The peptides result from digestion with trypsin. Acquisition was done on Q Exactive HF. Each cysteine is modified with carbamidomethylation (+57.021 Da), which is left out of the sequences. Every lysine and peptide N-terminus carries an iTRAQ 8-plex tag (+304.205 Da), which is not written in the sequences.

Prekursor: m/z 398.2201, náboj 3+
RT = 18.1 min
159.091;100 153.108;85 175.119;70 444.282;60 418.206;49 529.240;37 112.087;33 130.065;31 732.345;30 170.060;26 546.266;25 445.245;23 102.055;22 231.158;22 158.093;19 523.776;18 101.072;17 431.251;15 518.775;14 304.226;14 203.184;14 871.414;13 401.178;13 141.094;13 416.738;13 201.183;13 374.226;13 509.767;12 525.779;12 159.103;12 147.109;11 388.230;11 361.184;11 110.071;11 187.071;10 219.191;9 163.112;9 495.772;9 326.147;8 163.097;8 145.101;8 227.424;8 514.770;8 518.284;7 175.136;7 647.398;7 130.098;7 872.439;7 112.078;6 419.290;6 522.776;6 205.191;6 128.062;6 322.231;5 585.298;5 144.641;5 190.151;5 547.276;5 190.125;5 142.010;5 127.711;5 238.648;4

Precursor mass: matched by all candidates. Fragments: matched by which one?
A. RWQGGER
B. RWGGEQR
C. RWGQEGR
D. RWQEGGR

A, which is RWQGGER.

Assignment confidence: 99%
Fragment ions:
imm(Q): 101.072
imm(E): 102.055
imm(R-17): 112.087
y1-17: 158.093
imm(W): 159.091
y1: 175.119
int(GE): 187.071
b1^2+: 231.158
y3: 361.184
b3^2+: 388.230
y4-17: 401.178
b4^2+: 416.738
y4: 418.206
b5^2+: 445.245
b6^2+: 509.767
y5-17: 529.240
y5: 546.266
b2: 647.398
y6: 732.345